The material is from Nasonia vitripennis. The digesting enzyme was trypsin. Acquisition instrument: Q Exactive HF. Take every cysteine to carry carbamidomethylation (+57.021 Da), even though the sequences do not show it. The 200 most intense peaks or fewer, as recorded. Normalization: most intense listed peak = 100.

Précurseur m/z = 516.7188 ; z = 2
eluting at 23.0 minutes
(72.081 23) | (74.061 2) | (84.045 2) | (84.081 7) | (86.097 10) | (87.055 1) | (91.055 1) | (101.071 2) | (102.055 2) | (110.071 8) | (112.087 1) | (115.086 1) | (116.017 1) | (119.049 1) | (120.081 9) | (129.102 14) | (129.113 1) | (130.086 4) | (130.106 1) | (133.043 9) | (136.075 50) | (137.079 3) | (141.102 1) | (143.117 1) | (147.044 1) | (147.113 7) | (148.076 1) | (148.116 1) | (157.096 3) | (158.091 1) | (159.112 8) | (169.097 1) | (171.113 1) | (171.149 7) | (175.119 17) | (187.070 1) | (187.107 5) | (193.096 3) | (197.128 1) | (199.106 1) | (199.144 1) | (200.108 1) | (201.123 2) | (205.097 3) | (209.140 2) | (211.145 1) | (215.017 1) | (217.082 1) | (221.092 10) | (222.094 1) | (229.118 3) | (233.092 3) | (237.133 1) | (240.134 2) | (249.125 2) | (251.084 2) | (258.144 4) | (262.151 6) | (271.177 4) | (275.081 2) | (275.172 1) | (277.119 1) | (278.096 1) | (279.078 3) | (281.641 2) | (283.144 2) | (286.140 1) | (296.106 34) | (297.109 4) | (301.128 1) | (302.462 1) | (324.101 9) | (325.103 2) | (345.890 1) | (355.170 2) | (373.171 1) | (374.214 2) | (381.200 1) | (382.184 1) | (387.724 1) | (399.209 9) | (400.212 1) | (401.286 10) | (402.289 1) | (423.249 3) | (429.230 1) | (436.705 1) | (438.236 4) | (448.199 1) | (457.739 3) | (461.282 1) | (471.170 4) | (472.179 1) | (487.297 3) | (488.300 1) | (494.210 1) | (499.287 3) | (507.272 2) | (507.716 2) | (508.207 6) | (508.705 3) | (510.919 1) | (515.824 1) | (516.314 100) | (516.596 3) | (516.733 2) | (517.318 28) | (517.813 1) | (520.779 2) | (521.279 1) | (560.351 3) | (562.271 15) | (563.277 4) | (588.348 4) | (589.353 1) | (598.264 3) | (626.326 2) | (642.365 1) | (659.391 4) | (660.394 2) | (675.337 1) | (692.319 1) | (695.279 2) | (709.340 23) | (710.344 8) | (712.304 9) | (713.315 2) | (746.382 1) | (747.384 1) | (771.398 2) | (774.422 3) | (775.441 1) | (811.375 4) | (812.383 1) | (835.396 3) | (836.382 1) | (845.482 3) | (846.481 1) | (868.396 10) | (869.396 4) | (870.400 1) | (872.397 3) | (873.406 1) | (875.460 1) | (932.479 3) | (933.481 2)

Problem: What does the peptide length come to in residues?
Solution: Length: 7 residues.

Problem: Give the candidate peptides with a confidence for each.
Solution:
- CYFYHSR [90%]

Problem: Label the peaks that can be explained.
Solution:
  175.119 y1+
  262.151 y2+
  399.209 y3+
  562.271 y4+
  281.641 y4++
  709.340 y5+
  355.170 y5++
  872.397 y6+
  436.705 y6++
  324.101 b2+
  471.170 b3+
  158.091 y1-NH3+
  381.200 y3-H2O+
  382.184 y3-NH3+
  692.319 y5-NH3+
  133.043 a1+
  296.106 a2+
  507.716 precursor-H2O++
  508.207 precursor-NH3++
  301.128 internal-YH
  448.199 internal-FYH
  110.071 imm(H)
  112.087 imm(R-NH3)
  120.081 imm(F)
  129.113 imm(R)
  136.075 imm(Y)
  137.079 imm(Y) iso1
  297.109 a2+ iso1
  325.103 b2+ iso1
  400.212 y3+ iso1
  508.705 precursor-NH3++ iso1
  563.277 y4+ iso1
  710.344 y5+ iso1
  873.406 y6+ iso1
Apparently also in the isolation window: YGVNCYQK [z=2] - y1+ 147.113, b2+ 221.092, y2+ 275.172, y3+ 438.236, y4+ 598.264, y5+ 712.304, y6+ 811.375, y7+ 868.396